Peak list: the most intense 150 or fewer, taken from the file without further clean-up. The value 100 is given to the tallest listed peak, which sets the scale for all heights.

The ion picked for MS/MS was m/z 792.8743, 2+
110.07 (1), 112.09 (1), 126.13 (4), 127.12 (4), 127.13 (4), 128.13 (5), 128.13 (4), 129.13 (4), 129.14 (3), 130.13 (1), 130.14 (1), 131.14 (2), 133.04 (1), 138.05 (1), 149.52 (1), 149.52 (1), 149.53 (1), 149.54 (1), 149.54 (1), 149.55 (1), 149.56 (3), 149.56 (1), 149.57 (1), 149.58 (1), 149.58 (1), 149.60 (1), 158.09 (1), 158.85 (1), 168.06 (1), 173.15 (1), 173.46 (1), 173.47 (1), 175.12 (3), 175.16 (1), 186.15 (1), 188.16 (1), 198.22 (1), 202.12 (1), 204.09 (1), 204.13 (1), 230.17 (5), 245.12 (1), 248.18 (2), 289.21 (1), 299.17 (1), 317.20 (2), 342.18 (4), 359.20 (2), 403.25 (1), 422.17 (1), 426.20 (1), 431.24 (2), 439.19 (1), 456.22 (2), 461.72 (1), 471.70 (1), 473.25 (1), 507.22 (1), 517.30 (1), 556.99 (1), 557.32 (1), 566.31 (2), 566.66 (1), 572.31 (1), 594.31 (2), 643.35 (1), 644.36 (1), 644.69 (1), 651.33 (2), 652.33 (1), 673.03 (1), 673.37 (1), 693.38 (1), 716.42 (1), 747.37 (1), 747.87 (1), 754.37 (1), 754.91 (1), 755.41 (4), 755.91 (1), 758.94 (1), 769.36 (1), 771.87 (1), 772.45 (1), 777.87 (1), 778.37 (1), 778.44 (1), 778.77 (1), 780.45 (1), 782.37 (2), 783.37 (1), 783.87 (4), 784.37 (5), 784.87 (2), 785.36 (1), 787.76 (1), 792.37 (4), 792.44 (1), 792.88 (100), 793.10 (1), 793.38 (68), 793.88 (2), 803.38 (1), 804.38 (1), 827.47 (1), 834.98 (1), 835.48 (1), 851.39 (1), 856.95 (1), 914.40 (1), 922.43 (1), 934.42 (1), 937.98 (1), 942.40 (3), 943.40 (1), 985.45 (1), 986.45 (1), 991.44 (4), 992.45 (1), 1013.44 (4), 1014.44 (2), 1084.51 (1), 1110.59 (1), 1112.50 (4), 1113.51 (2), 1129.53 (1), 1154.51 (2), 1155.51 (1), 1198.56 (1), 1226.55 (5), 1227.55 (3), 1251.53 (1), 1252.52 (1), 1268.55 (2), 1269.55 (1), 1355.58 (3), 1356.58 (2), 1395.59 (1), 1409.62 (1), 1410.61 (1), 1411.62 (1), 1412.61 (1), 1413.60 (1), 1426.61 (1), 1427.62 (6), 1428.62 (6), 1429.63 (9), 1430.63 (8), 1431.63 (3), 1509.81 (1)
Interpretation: (+229.16)-SNYGMC(+57.02)AVNPSR
ID confidence: confident, 99%
Elemental formula: C62[13C]4H106N19[15N]O21S2
Bond coverage: 10 of 11
Organism: Chaetomium thermophilum
Observed mass: 1583.734 Da
Residues whose order the peaks leave open: P10-S11
Fragment ions: 175.12 y(1); 359.20 y(3); 473.25 y(4); 572.31 y(5); 643.35 y(6); 803.38 y(7); 934.42 y(8); 991.44 y(9); 1154.51 y(10); 1268.55 y(11); 317.20 b(1); 431.24 b(2); 594.31 b(3); 651.33 b(4); 782.37 b(5); 942.40 b(6); 1013.44 b(7); 1112.50 b(8); 1226.55 b(9); 158.09 y(1)-NH3; 245.12 y(2)-NH3; 342.18 y(3)-NH3; 456.22 y(4)-NH3; 1251.53 y(11)-NH3; 289.21 a(1); 403.25 a(2); 566.31 a(3); 754.37 a(5); 914.40 a(6); 985.45 a(7); 1084.51 a(8); 1198.56 a(9); 783.87 p-H2O^2; 784.37 p-NH3^2; 792.88 p^2; 112.09 immonium R-NH3; 133.04 immonium C(cam); 230.17 cleaved tag; 126.13 reporter; 127.12 reporter; 127.13 reporter; 128.13 reporter; 128.13 reporter; 129.13 reporter; 129.14 reporter; 130.13 reporter; 130.14 reporter; 131.14 reporter; 644.36 y(6) isotope; 652.33 b(4) isotope; 783.37 b(5) isotope; 784.87 p-NH3^2 isotope; 793.38 p^2 isotope; 793.88 p^2 2nd isotope; 804.38 y(7) isotope; 943.40 b(6) isotope; 986.45 a(7) isotope; 992.45 y(9) isotope; 1014.44 b(7) isotope; 1113.51 b(8) isotope; 1155.51 y(10) isotope; 1227.55 b(9) isotope; 1269.55 y(11) isotope

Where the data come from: The sample under study is from Thermochaetoides thermophila. Sample details: strain: CGMCC 3.17990; material: mycelium; medium: CCM medium; time: 3 days growth; temperature: 30, 50 and 55 °C mixed in one TMT set; fraction: 15. Cleavage enzyme: trypsin. Peptides were fragmented with HCD and the spectra were recorded on Q Exactive Plus.